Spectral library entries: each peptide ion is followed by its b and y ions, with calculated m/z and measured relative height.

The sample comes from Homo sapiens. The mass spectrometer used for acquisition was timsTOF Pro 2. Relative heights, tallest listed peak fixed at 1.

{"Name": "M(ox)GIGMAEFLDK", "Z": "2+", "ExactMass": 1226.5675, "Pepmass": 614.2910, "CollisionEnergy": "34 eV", "ms2": [[318.1482, 0.529, "b3"], [375.1697, 0.697, "b4"], [375.2238, 0.504, "y3"], [522.2922, 0.529, "y4"], [651.3348, 0.412, "y5"], [722.3719, 1.000, "y6"], [853.3583, 0.555, "b8"], [853.4124, 0.462, "y7"], [910.4339, 0.462, "y8"], [1023.5179, 0.403, "y9"], [1080.5394, 0.555, "y10"]]}

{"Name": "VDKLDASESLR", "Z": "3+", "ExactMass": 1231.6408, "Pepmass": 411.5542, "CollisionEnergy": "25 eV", "ms2": [[288.2030, 0.719, "y2"], [375.2350, 0.683, "y3"], [473.2298, 0.563, "b9++"], [504.2776, 0.437, "y4"], [509.7800, 0.683, "y9++"], [567.2935, 0.725, "y10++"], [571.3086, 0.311, "b5"], [591.3097, 0.479, "y5"], [642.3457, 0.473, "b6"], [662.3468, 0.389, "y6"], [777.3737, 0.419, "y7"], [858.4203, 0.192, "b8"], [890.4578, 1.000, "y8"]]}

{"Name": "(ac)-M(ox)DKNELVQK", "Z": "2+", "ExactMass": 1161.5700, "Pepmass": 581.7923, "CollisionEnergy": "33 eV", "ms2": [[275.1714, 1.000, "y2"], [305.0802, 0.306, "b2"], [487.3239, 0.315, "y4"], [547.2181, 0.478, "b4"], [616.3665, 0.640, "y5"], [676.2607, 0.703, "b5"], [730.4094, 0.459, "y6"], [789.3447, 0.703, "b6"], [858.5043, 0.414, "y7"], [888.4131, 0.595, "b7"], [973.5313, 0.811, "y8"], [1016.4717, 0.441, "b8"]]}